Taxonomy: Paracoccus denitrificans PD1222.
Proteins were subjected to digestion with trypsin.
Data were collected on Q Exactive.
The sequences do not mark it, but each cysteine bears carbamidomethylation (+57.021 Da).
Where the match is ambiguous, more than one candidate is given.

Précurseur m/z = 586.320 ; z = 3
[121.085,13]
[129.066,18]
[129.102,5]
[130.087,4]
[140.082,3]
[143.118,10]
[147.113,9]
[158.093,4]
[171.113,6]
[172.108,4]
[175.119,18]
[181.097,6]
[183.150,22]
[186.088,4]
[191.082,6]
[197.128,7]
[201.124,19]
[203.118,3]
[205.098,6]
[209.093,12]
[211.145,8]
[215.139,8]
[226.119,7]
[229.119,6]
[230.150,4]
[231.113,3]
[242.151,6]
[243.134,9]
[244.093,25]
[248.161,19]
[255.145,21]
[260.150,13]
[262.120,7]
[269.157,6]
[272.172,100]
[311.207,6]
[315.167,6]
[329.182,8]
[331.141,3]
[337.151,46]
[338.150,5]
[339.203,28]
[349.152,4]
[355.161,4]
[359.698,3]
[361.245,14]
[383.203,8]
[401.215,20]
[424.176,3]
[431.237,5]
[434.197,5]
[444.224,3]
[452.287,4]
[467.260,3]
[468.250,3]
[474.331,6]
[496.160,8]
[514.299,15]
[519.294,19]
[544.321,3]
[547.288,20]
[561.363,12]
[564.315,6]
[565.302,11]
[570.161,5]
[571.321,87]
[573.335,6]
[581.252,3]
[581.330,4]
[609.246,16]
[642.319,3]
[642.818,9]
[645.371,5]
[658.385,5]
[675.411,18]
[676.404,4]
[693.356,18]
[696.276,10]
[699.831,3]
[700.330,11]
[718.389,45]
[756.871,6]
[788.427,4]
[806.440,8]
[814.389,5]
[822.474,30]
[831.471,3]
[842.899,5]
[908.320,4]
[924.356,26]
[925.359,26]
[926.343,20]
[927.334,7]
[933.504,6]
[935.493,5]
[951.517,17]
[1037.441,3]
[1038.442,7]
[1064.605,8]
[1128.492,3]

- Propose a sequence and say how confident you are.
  {"EPQPIQIEFNSLLTK": "confident"}

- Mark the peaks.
  y1-H2O: 129.102
y1-NH3: 130.087
y1: 147.113
b2-H2O: 209.093
y2-H2O: 230.150
y2: 248.161
internal-NSL: 315.167
internal-FNS-H2O: 331.141
b3-H2O: 337.151
internal-QPI: 339.203
internal-FNS: 349.152
b3: 355.161
y3: 361.245
b4-H2O: 434.197
internal-PIQI: 452.287
y8-H2O 2+: 467.260
y4: 474.331
b5-H2O: 547.288
y5: 561.363
internal-PQPIQ: 564.315
b5: 565.302
internal-PIQIE: 581.330
y6-NH3: 658.385
y6: 675.411
b6: 693.356
b7-H2O: 788.427
b7: 806.440
y7: 822.474
y8-H2O: 933.504
b8: 935.493
y8: 951.517
y9: 1064.605

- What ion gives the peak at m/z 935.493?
  The signal at m/z 935.493 is annotated b8: the first 8 residues (EPQPIQIE), charge 1+.